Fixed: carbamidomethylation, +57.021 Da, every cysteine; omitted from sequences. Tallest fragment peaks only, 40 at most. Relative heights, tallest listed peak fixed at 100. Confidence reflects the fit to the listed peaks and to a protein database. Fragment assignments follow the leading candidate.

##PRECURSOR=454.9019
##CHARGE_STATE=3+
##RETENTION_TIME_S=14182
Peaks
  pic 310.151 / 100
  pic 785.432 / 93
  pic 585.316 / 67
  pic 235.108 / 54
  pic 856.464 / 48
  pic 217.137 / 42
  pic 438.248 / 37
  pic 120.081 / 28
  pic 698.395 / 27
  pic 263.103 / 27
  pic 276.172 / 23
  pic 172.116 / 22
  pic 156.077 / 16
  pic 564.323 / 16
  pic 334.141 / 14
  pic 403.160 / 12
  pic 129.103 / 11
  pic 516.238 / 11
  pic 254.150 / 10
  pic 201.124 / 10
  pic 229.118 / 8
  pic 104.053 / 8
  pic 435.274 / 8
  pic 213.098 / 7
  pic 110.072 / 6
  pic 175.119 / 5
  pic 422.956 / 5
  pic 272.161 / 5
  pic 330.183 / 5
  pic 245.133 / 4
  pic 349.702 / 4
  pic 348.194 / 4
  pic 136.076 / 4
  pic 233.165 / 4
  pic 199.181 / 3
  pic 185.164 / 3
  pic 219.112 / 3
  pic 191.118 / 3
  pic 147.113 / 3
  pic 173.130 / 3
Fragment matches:
156.08 → y1
213.10 → y2
310.15 → y3
438.25 → y4
585.32 → y5
698.40 → y6
349.70 → y6^2
785.43 → y7
856.46 → y8
245.13 → b2
217.14 → a2
173.13 → internal SL-28
191.12 → internal FA-28
201.12 → internal SL
219.11 → internal FA
229.12 → internal LD
235.11 → internal DF-28
254.15 → internal ASL-18
263.10 → internal DF
272.16 → internal ASL
276.17 → internal FK
330.18 → internal SLF-18
334.14 → internal DFA
348.19 → internal SLF
104.05 → immonium M
110.07 → immonium H
120.08 → immonium F
Peptide candidates:
#1 MLDFASLFKPGH [0.99]
PTMs: none | Elemental formula: C64H95N15O16S | Error: +2.7 ppm | Intensity explained: 86% | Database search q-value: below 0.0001 | Residues whose order the peaks leave open: M1-L2, D3-F4

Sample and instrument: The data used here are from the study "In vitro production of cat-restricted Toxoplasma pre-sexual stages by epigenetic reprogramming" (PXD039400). The study's record names Homo sapiens and Toxoplasma gondii RH. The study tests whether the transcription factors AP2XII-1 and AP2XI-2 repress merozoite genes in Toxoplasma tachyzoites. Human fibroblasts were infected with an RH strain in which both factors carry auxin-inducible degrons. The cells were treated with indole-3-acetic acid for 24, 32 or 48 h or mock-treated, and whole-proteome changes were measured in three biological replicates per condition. Sample conditions: strain: RH AP2XII-1 mAID / AP2XI-2 mAID; material: infected human foreskin fibroblast cells; genotype: AP2XII-1 and AP2XI-2 conditional double knockdown (auxin-inducible degron); treatment: indole-3-acetic acid (AP2 depletion); time: 48 h; medium: DMEM with 10% fetal bovine serum. The protease here was trypsin. Instrument used: Q Exactive HF.